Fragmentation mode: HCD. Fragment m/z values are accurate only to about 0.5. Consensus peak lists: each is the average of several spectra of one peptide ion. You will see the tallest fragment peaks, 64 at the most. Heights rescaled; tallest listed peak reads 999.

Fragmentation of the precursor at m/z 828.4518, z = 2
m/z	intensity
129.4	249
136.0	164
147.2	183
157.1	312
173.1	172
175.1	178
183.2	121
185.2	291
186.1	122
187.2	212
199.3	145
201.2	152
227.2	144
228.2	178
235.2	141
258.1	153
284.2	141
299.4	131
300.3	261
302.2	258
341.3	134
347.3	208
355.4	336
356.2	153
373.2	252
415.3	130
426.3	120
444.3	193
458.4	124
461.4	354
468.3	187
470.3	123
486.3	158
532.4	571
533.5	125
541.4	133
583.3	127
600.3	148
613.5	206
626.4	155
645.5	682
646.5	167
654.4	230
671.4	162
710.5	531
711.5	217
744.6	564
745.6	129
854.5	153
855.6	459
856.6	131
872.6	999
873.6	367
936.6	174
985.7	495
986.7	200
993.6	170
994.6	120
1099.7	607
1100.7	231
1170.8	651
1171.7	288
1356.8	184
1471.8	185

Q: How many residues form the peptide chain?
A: 16 residues.

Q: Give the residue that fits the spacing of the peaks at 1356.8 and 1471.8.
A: That is a gap of 115.0, so it matches aspartate (D) (residue mass 115.0).

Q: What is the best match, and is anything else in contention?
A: LADGEANIQVLANSLK 0.99

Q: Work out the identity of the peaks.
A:
y1 147.2
a2 157.1
b2 185.2
b3 300.3
y3 347.3
y4-NH3 444.3
a5 458.4
y4 461.4
b5-H2O 468.3
b5 486.3
y5 532.4
y5 13C 533.5
y6 645.5
y6 13C 646.5
b7-NH3 654.4
b7 671.4
y7 744.6
y7 13C 745.6
y8-NH3 855.6
y8-NH3 13C 856.6
y8 872.6
y8 13C 873.6
y9 985.7
y9 13C 986.7
b10-H2O 993.6
b10-H2O 13C 994.6
y10 1099.7
y10 13C 1100.7
y11 1170.8
y11 13C 1171.7
y13 1356.8
y14 1471.8

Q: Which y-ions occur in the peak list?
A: y1, y3, y4, y5, y6, y7, y8, y9, y10, y11, y13 and y14.

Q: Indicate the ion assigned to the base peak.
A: m/z 872.6, ion y8, the last 8 residues (QVLANSLK), charge 1+.

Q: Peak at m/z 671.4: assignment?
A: The ion b7 gives the peak at m/z 671.4; it corresponds to the first 7 residues (LADGEAN), charge 1+.